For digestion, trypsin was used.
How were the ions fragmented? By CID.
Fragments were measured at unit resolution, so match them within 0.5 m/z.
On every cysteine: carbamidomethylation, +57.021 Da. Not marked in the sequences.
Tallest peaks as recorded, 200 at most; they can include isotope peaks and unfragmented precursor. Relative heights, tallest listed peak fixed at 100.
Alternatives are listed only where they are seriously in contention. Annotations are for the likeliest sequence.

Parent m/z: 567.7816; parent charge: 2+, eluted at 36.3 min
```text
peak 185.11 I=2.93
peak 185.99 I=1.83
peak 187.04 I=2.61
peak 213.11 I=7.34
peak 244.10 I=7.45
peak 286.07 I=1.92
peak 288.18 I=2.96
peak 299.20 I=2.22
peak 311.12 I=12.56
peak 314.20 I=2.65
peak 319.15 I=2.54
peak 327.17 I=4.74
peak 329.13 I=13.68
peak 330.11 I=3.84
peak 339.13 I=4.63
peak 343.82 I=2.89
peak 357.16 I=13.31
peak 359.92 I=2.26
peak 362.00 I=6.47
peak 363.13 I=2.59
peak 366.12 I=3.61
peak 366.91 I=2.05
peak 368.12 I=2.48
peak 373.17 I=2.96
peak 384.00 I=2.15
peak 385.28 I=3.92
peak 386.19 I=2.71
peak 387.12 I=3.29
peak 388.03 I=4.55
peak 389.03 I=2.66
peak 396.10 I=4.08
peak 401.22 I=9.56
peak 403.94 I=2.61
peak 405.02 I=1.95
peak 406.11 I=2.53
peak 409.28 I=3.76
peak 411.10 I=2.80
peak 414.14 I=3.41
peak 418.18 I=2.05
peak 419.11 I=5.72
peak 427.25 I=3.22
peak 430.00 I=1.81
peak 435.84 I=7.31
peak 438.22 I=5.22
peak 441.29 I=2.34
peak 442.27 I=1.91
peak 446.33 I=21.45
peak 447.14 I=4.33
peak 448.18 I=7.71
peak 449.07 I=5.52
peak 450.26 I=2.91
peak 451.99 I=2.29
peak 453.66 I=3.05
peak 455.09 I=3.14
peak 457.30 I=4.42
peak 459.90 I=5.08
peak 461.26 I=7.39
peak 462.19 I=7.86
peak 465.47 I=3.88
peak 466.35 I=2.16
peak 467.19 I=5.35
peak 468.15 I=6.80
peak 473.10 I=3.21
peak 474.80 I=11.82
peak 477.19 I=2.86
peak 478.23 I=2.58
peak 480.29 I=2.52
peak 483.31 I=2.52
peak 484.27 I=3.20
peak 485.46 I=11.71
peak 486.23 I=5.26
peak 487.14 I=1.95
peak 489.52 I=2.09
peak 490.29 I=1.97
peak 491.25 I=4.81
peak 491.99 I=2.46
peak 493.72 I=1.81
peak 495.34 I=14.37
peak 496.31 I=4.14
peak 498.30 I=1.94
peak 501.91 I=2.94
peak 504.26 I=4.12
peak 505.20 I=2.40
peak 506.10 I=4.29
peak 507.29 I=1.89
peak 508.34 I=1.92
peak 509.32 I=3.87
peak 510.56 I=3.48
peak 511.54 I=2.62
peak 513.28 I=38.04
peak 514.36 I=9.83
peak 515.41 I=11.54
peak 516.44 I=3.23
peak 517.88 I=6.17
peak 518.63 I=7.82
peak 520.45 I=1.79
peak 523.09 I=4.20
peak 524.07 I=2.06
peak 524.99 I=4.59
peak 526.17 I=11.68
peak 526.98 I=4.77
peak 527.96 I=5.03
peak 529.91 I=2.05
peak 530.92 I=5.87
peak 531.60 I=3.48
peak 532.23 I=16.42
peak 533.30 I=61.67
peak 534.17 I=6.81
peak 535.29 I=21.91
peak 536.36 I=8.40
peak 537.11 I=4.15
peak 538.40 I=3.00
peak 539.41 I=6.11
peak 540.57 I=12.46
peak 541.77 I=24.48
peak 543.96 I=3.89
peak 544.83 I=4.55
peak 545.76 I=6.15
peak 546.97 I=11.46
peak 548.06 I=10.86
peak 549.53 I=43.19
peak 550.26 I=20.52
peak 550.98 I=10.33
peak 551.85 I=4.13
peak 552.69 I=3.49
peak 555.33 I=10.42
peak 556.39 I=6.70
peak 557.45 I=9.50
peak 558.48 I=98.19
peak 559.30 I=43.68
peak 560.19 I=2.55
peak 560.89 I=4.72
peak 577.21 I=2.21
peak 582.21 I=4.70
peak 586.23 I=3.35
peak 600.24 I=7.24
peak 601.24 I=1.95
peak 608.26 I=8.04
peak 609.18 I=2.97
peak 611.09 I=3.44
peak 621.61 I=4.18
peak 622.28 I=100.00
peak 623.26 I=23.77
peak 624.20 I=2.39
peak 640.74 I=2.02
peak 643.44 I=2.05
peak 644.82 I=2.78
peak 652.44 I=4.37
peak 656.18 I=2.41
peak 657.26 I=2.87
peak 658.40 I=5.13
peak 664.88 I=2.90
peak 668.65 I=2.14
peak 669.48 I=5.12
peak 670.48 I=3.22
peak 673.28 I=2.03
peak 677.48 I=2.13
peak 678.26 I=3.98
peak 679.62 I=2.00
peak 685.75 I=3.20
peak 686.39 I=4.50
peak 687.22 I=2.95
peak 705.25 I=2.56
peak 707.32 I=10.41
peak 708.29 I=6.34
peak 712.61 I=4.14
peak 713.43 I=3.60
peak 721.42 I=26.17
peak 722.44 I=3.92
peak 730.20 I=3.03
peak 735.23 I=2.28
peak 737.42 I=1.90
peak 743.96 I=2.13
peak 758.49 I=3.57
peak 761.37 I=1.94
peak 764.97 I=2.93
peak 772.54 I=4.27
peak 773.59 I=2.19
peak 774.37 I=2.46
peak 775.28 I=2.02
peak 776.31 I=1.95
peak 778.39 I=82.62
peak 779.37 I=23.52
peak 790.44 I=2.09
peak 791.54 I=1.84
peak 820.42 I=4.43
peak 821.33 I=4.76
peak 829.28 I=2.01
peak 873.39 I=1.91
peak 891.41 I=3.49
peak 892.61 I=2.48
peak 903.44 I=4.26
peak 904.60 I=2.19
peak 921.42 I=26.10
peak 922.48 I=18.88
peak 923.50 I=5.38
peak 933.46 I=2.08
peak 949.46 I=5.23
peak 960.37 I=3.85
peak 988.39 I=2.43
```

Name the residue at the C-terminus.
Arginine, i.e. R.

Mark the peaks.
622.28 [y5] | 558.48 [prec-H2O^2+] | 778.39 [y7] | 513.28 [b6] | 721.42 [y6] | 623.26 [y5 isotope] | 779.37 [y7 isotope] | 535.29 [y4] | 446.33 [y8^2+] | 532.23 [y10^2+] | 495.34 [b6-H2O] | 329.13 [a4] | 357.16 [b4] | 474.80 [y9^2+] | 514.36 [b6 isotope] | 536.36 [y4 isotope] | 244.10 [b3] | 339.13 [b4-H2O] | 496.31 [b6-H2O isotope] | 722.44 [y6 isotope] | 288.18 [y2] | 187.04 [b2]

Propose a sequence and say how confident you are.
ADGLGVSSCIR
Confidence: confident, 99%

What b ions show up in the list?
b2, b3, b4 and b6.

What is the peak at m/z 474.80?
The signal at m/z 474.80 corresponds to y9^2+, namely the last 9 residues (GLGVSSCIR), charge 2+.

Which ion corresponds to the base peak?
m/z 622.28 is y5: the last 5 residues (SSCIR), charge 1+.

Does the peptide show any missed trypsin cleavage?
The peptide contains none.